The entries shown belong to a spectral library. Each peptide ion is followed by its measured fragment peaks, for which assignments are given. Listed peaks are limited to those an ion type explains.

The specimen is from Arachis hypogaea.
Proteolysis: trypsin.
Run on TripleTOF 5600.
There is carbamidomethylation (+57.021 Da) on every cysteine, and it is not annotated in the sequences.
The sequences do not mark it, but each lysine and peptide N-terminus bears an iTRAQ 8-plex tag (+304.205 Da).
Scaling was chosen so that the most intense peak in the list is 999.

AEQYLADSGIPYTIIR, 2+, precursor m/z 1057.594
> 175.117	443 "y1"
> 376.253	760 "b1"
> 487.287	256 "b2-H2O"
> 505.297	874 "b2"
> 605.351	273 "a3"
> 633.348	932 "b3"
> 745.407	246 "y6-NH3"
> 762.443	896 "y6"
> 768.412	347 "a4"
> 796.404	679 "b4"
> 796.442	274 "y14-H2O++"
> 909.492	643 "b5"
> 932.546	305 "y8"
> 980.547	491 "b6"
> 1019.590	999 "y9"
> 1048.570	486 "prec-H2O++"
> 1095.571	858 "b7"
> 1134.628	304 "y10"
> 1205.640	274 "y11"
> 1239.640	280 "b9"
> 1352.685	443 "b10"
Confidence in the match: 0.99

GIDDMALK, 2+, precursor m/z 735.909
> 362.233	569 "b1"
> 451.317	999 "y1"
> 475.310	393 "b2"
> 564.405	219 "y2"
> 590.354	544 "b3"
> 635.431	145 "y3"
> 705.370	258 "b4"
> 727.419	191 "prec-NH3++"
> 836.414	336 "b5"
> 907.437	259 "b6"
Confidence in the match: 0.99

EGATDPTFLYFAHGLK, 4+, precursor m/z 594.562
> 110.072	443 "imm(H)"
> 129.066	48 "int. GA"
> 136.076	352 "imm(Y)"
> 171.114	248 "int. GL"
> 195.088	162 "int. HG"
> 199.109	165 "int. PT"
> 209.103	131 "int. AH"
> 221.128	204 "int. TF-CO"
> 231.113	114 "int. TF-H2O"
> 249.125	126 "int. TF"
> 249.160	104 "int. LY-CO"
> 266.124	90 "int. AHG"
> 277.156	137 "int. LY"
> 296.121	114 "int. TDP-H2O"
> 305.211	201 "cleaved tag"
> 311.140	91 "int. YF"
> 314.134	78 "int. TDP"
> 356.172	71 "int. FAH"
> 362.207	105 "int. TFL"
> 382.173	47 "int. YFA"
> 406.258	98 "a1"
> 415.262	69 "y5++"
> 434.254	915 "b1"
> 451.317	471 "y1"
> 459.260	73 "int. PTFL"
> 473.260	50 "b2-H2O"
> 491.275	999 "b2"
> 534.318	279 "a3"
> 562.315	644 "b3"
> 564.398	190 "y2"
> 621.421	722 "y3"
> 645.348	171 "b4-H2O"
> 663.356	122 "b4"
> 758.481	618 "y4"
> 778.390	960 "b5"
> 829.515	113 "y5"
> 958.470	94 "b7-H2O"
> 976.580	213 "y6"
> 1139.649	64 "y7"
> 1252.732	138 "y8"
> 1399.788	121 "y9"
> 1500.848	75 "y10"
Confidence in the match: 0.99

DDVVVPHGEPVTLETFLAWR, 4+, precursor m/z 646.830
> 110.069	158 "imm(H)"
> 158.092	176 "y1-NH3"
> 175.119	355 "y1"
> 415.208	177 "y3-NH3"
> 421.182	176 "int. PHGE"
> 432.228	509 "y3"
> 433.239	105 "int. TFLA"
> 535.274	561 "b2"
> 545.319	765 "y4"
> 562.303	158 "b8++"
> 634.329	282 "b3"
> 692.389	557 "y5"
> 733.396	999 "b4"
> 766.394	252 "b12-H2O++"
> 775.416	107 "b12++"
> 793.427	407 "y6"
> 814.460	101 "b5-H2O"
> 832.467	970 "b5"
> 937.996	126 "b15-H2O++"
> 1066.566	101 "b7"
> 1349.714	252 "b10"
> 1448.763	158 "b11"
Confidence in the match: 0.99